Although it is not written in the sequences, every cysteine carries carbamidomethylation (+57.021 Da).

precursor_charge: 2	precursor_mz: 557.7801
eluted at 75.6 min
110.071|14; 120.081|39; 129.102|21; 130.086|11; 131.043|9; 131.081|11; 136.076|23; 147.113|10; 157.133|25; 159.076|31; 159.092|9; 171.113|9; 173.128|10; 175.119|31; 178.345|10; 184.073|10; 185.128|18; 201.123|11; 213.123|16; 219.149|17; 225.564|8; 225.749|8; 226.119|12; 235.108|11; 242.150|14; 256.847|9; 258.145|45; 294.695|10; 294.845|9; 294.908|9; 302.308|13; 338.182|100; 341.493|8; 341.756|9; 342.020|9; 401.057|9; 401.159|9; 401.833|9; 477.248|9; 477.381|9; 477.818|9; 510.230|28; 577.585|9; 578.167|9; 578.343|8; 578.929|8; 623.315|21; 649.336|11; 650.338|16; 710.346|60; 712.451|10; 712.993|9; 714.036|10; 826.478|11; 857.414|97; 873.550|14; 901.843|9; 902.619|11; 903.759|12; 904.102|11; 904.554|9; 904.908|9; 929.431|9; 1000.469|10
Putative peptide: TGVFSLGDYR 99%
Monoisotopic mass: 1113.5455 Da
Precursor error: +0.2 ppm
Bonds covered: 7 of 9
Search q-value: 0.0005
Stretches of unproven order: T1-G2, G7-D8
Fragment matches: 338.182: y2+ | 857.414: y7+ | 710.346: y6+ | 258.145: b3+ | 120.081: Imm-F | 159.076: b2+ | 175.119: y1+ | 510.230: y4+ | 136.076: Imm-Y | 623.315: y5+ | 131.081: a2+ | 235.108: int. FS | 201.123: int. SL | 173.128: int. SL-CO | 171.113: int. LG

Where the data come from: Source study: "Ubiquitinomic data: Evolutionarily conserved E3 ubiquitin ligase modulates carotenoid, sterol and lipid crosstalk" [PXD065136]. Sample from Phaffia rhodozyma. The protein sample was treated with trypsin for digestion. Note that the data were acquired on Q Exactive HF-X with HCD fragmentation.